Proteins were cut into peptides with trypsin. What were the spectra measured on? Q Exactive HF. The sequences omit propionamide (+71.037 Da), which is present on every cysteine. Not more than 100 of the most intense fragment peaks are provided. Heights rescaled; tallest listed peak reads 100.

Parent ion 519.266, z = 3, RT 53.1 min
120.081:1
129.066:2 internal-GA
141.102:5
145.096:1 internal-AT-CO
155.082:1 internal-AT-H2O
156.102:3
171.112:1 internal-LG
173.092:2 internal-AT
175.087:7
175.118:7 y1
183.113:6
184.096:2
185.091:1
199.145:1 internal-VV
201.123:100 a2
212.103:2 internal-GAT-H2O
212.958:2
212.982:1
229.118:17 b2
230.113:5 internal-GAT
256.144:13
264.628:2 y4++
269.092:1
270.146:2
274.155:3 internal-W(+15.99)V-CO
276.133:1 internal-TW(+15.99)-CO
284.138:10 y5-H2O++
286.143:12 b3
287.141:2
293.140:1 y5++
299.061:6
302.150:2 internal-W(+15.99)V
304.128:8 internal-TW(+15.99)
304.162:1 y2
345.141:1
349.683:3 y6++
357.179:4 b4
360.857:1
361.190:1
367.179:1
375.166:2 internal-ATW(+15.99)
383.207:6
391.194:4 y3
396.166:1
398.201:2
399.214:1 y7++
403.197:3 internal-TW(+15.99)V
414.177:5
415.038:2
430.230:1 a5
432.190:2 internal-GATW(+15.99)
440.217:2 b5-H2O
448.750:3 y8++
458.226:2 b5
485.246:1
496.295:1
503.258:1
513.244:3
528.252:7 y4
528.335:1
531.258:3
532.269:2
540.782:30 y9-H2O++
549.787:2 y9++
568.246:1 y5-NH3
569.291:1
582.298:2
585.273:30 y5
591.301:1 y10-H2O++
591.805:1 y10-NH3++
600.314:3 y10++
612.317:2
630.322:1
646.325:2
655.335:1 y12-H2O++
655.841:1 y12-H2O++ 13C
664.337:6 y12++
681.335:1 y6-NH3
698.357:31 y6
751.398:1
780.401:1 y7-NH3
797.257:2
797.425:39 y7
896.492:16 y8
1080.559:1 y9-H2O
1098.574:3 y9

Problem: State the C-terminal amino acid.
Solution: Arginine [R].

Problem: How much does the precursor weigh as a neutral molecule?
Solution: By the relation M = (m/z − 1.00728) × 3, M is 1554.776 Da.

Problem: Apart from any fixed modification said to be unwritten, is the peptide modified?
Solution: Yes. What should be reported: oxidation on W6.

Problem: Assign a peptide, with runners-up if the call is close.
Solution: DLGATW(+15.99)VVLGHSER, good, 90%

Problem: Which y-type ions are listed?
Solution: y1, y2, y3, y4, y5, y6, y7, y8, y9, y10 and y12.

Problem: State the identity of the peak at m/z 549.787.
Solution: m/z 549.787 is y9++: the last 9 residues (WVVLGHSER), charge 2+.

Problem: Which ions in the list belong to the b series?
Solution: b2, b3, b4 and b5.

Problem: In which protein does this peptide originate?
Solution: Triosephosphate isomerase (TPI1, Q5E956), residues 86 to 99.